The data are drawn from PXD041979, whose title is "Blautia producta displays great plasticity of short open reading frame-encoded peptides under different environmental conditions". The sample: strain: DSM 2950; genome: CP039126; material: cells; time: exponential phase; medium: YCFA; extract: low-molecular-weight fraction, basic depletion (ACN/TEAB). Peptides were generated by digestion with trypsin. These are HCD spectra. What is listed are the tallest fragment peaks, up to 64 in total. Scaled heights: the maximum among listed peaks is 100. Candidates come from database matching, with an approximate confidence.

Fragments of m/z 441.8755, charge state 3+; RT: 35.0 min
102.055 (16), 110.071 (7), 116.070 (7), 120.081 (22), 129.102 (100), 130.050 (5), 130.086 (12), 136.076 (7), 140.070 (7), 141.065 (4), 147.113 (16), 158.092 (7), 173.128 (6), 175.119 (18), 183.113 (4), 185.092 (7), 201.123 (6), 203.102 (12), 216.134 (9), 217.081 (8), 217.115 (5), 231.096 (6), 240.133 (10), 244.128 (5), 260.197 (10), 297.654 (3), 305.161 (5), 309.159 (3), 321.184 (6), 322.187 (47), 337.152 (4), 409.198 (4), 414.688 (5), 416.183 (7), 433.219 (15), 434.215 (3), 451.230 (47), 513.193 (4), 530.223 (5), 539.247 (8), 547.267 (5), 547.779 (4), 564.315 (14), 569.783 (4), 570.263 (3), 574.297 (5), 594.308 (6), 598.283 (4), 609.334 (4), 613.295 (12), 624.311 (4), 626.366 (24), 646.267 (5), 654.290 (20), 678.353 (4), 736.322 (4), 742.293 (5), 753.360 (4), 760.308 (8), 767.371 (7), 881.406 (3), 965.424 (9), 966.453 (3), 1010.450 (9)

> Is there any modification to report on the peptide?
Nope.

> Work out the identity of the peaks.
102.06 [immonium E]; 120.08 [immonium F]; 158.09 [y1-17]; 175.12 [y1]; 203.10 [a2]; 217.12 [y3-18^2+]; 231.10 [b2]; 305.16 [y2-17]; 322.19 [y2]; 433.22 [y3-18]; 451.23 [y3]; 547.27 [y9^2+]; 564.32 [y4]; 646.27 [b6]; 678.35 [y5]; 742.29 [b7-18]; 760.31 [b7]; 965.42 [y8]

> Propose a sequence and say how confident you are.
- TEKDGDNLEFR (99%)

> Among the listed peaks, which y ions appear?
y1, y2, y3, y4, y5, y8 and y9.

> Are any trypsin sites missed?
1 missed: after K3.

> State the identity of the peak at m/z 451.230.
The ion y3 accounts for m/z 451.230: the last 3 residues (EFR), charge 1+.